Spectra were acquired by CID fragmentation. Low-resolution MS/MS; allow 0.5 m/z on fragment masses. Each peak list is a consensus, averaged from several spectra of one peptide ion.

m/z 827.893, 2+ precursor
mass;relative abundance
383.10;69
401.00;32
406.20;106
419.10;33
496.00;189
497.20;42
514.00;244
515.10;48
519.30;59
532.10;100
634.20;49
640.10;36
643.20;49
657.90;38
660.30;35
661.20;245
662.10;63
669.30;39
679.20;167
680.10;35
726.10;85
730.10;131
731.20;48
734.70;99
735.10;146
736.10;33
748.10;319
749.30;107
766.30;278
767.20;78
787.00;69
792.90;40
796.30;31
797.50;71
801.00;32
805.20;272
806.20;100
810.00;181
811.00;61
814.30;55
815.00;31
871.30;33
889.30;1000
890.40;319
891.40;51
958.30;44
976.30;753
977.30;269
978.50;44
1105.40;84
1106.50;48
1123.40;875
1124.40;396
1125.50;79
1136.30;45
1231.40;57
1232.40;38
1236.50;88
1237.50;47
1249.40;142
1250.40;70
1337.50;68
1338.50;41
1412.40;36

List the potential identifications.
SVMTLFSGPTDIYSH
ID confidence: 0.99
Runners-up: none found

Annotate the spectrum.
401.00 → b4-H2O
406.20 → y3
419.10 → b4
532.10 → b5
634.20 → y5
661.20 → b6-H2O
662.10 → b6-H2O 13C
669.30 → y12 2+
679.20 → b6
680.10 → b6 13C
734.70 → y13 2+
766.30 → b7
767.20 → b7 13C
805.20 → b8-H2O
806.20 → b8-H2O 13C
814.30 → y7-H2O
871.30 → y8-H2O
889.30 → y8
890.40 → y8 13C
958.30 → y9-H2O
976.30 → y9
977.30 → y9 13C
1105.40 → y10-H2O
1106.50 → y10-H2O 13C
1123.40 → y10
1124.40 → y10 13C
1136.30 → b11
1231.40 → b12-H2O
1232.40 → b12-H2O 13C
1236.50 → y11
1237.50 → y11 13C
1249.40 → b12
1250.40 → b12 13C
1337.50 → y12
1338.50 → y12 13C

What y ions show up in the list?
y3, y5, y8, y9, y10, y11, y12 and y13.

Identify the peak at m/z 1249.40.
Identity of m/z 1249.40: b12 - the first 12 residues (SVMTLFSGPTDI), charge 1+.

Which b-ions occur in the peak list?
b4, b5, b6, b7, b11 and b12.

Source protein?
Stringent starvation protein A (sspA, P0ACA3), residues 9 to 23.